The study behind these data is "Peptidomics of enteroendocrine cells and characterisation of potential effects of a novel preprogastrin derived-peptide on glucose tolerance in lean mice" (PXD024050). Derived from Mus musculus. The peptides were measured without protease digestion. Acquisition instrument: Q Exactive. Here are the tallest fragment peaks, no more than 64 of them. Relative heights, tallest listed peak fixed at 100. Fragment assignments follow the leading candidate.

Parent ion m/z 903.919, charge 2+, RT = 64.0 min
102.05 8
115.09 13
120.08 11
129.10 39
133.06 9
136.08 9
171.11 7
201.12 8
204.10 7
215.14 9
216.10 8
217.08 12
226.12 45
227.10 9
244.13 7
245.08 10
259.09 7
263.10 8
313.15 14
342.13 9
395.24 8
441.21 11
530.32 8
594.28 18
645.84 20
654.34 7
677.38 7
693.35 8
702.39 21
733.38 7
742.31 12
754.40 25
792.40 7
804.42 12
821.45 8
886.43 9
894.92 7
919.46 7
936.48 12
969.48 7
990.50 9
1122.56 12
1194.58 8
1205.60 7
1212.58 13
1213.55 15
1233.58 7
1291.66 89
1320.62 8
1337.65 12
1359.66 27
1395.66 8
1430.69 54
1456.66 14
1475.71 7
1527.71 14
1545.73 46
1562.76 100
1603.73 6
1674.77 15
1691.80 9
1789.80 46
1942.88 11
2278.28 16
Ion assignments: y1 (133.06); y2 (204.10); y5 (594.28); y6 (693.35); y7 (821.45); y8 (936.48); y9 (1122.56); y11 (1337.65); y13 (1562.76); y14 (1691.80); b2 (245.08); b3 (342.13); b10 (1213.55); b12 (1456.66); b13 (1603.73); b14 (1674.77); y7-NH3 (804.42); y10-NH3 (1233.58); y11-NH3 (1320.62); y13-NH3 (1545.73); a2 (217.08); prec-H2O^2+ (894.92); int(PQS) (313.15); int(PQSQ) (441.21); int(PQSQWD) (742.31); E immonium (102.05); F immonium (120.08)
Hits:
* DEPQSQWDKVKDFAN (confidence 0.99)
Mods: none
Bonds covered: 12 of 14
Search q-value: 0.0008
Source protein: Apolipoprotein A-I (Apoa1, Q00623)
Protein's organism: Mus musculus
Measured neutral mass: 1805.823 Da
Order not shown by the fragments: S5-Q6, K11-D12